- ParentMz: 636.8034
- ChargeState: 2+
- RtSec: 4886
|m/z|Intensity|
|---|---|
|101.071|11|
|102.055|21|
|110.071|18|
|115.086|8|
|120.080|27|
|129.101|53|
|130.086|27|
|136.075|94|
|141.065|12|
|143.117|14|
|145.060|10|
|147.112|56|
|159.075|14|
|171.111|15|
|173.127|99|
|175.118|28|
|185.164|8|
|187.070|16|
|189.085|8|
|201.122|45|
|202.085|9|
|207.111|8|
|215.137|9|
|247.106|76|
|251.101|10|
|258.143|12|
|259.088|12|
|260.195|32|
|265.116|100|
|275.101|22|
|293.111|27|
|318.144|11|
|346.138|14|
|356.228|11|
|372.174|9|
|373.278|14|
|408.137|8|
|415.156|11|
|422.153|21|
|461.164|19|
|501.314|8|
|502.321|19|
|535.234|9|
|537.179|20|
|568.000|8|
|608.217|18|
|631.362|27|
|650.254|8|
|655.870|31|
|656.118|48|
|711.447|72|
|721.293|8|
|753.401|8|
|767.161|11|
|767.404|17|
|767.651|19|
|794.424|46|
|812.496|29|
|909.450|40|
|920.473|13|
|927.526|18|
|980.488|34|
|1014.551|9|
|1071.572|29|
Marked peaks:
147.112 → y1
260.195 → y2
373.278 → y3
502.321 → y4
631.362 → y5
794.424 → y6
909.450 → y7
980.488 → y8
293.111 → b2
129.101 → y1-H2O
130.086 → y1-NH3
275.101 → b2-H2O
346.138 → b3-H2O
461.164 → b4-H2O
102.055 → a1
265.116 → a2
372.174 → int EEI
408.137 → int DYE
422.153 → int YEE
535.234 → int YEEI
537.179 → int DYEE
136.075 → Y immonium
Proposed peptides:
  EYADYEEILK | almost certain
Molecular formula: C58H85N11O21 | Error: +0.1 ppm | Observed mass: 1271.592 Da | Residues whose order the peaks leave open: E1-Y2

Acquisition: For digestion, trypsin was used. For these measurements the instrument was Q Exactive Plus and fragmentation was done by HCD.